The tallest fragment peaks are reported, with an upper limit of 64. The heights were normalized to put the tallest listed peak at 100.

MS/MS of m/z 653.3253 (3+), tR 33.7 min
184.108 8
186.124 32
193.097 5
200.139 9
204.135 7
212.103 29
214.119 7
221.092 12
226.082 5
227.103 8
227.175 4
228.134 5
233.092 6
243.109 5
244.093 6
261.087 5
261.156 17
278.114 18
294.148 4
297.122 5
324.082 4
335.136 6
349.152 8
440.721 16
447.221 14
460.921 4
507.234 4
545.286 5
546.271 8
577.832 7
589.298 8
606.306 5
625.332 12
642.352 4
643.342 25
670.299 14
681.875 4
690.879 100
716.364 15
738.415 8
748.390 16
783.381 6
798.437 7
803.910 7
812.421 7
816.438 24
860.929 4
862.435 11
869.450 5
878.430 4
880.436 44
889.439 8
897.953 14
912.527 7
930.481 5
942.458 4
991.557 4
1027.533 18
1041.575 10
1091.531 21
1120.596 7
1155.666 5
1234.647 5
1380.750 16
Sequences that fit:
1. YGNQDPEIERIPVGEGGK - firm, 99%
Chemical formula: C84H132N24O30
Theoretical neutral mass: 1956.9541 Da
Precursor error: -0.0 ppm
Source protein: Uncharacterized protein (CT0291, Q8KFN1)
Residues: 138-155
Species: Chlorobaculum tepidum
Observed mass: 1956.954 Da
Fragment assignments: y2 204.135, y3 261.156, y5 447.221, y7 643.342, y9 912.527, y10 1041.575, y11 2+ 577.832, y12 2+ 642.352, y13 1380.750, y13 2+ 690.879, y14 2+ 748.390, y15 2+ 812.421, y16 2+ 869.450, y17 2+ 897.953, b2 221.092, b3 335.136, y2-H2O 186.124, y7-H2O 625.332, y8-H2O 738.415, y13-H2O 2+ 681.875, y15-NH3 2+ 803.910, y16-NH3 2+ 860.929, y17-NH3 2+ 889.439, a2 193.097, int(PE) 227.103, int(NQ) 243.109, int(QD) 244.093
Probably co-isolated: NVPNPIYM(ox)QGR (2+, m/z 652.82): b2 214.119, y4 507.234, y5 670.299, y6 783.381, y7 880.436, y9 1091.531

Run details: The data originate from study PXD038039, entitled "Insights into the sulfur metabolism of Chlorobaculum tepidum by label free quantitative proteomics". organism=Chlorobaculum tepidum TLS. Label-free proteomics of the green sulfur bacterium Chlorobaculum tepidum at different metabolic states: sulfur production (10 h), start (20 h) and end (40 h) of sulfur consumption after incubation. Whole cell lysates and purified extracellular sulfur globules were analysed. Experimental condition: material: extracellular sulfur globules; time: 40 hours post incubation. The proteins had been digested by trypsin. Dissociation method: HCD.